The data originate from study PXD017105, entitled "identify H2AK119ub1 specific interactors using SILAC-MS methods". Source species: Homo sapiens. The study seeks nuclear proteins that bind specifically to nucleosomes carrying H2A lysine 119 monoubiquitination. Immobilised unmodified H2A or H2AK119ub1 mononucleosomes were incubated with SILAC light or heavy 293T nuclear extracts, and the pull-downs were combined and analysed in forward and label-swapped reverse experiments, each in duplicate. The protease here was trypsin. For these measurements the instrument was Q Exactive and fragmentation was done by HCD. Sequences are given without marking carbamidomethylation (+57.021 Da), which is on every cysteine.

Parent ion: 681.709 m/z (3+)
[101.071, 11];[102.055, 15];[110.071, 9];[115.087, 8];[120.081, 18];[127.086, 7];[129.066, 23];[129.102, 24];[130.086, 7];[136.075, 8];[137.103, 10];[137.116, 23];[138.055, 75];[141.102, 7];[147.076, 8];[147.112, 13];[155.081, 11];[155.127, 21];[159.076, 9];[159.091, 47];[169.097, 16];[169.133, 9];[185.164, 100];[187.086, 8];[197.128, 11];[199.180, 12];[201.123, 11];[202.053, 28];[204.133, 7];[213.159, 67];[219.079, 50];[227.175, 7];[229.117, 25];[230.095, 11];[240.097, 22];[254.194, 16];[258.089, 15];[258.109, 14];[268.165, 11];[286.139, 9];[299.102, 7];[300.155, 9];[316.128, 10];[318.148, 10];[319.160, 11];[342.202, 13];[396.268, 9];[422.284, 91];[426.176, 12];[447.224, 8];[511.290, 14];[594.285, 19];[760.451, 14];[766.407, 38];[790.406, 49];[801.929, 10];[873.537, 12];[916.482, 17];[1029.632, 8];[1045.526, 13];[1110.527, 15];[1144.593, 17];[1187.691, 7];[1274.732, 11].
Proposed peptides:
  VLLDAPCSGTGVISK[Label:13C(6)15N(2)]DPAVK[Label:13C(6)15N(2)] [confident]
Chemical formula: C76[13C]12H151N19[15N]4O29S
Theoretical neutral mass: 2042.1053 Da
Intensity explained: 37%
Bonds covered: 11 of 19
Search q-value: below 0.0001
Protein: 28S rRNA (cytosine(4447)-C(5))-methyltransferase (NOP2, P46087)
Measured neutral mass: 2042.105 Da
Stretches of unproven order: V1-L2, L3-D4, P6-C7, G9-T10, G11-V12, S14-D16, P17-A18
Peak labels: y1-H2O+ (137.116) | y1+ (155.127) | a2+ (185.164) | b2+ (213.159) | y2+ (254.194) | internal PAV (268.165) | internal LDA (300.155) | internal LLD (342.202) | y4+ (422.284) | y7+ (760.451) | y15++ (766.407) | y16++ (801.929) | y8+ (873.537) | y10+ (1029.632) | y12+ (1187.691) | y13+ (1274.732)